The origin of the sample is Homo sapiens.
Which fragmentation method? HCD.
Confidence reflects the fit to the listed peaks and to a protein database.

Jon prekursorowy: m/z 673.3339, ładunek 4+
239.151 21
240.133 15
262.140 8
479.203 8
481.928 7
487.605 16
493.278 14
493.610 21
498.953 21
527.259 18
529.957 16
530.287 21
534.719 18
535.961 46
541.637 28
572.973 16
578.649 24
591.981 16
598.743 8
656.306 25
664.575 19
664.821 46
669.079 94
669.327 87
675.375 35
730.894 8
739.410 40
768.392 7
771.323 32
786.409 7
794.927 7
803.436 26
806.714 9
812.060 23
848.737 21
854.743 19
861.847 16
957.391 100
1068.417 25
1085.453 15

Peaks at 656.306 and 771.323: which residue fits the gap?
Peak-to-peak difference 115.017; matches aspartate (D), residue mass 115.027.

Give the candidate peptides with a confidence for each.
KQKVEKVKHEDQQQGEDEHQDK
Confidence: confident, 99%

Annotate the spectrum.
y8: 957.391
prec-NH3^4: 669.079
prec-NH3^4 isotope: 669.327
b13^3: 535.961
b12^2: 739.410
b11^2: 675.375
y6: 771.323
b13^2: 803.436
y9-NH3: 1068.417
y5: 656.306
b14^3: 578.649
y20^3: 812.060
b2-H2O: 239.151
b12^3 isotope: 493.610
b21^3: 848.737
y21^3: 854.743
y4: 527.259
y9-NH3^2: 534.719
y14^2: 861.847
b2-NH3: 240.133
y9: 1085.453
b12^3: 493.278
y10-NH3^2: 598.743
y8^2: 479.203
b12-NH3^2: 730.894
y2: 262.140
b13-NH3^2: 794.927

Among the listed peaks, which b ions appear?
b11, b12, b13, b14 and b21.

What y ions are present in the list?
y2, y4, y5, y6, y8, y9, y14, y20 and y21.

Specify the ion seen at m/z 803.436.
Peak m/z 803.436 -> b13^2: the first 13 residues (KQKVEKVKHEDQQ), charge 2+.

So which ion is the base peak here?
m/z 957.391 is assigned as y8, that is, the last 8 residues (GEDEHQDK), charge 1+.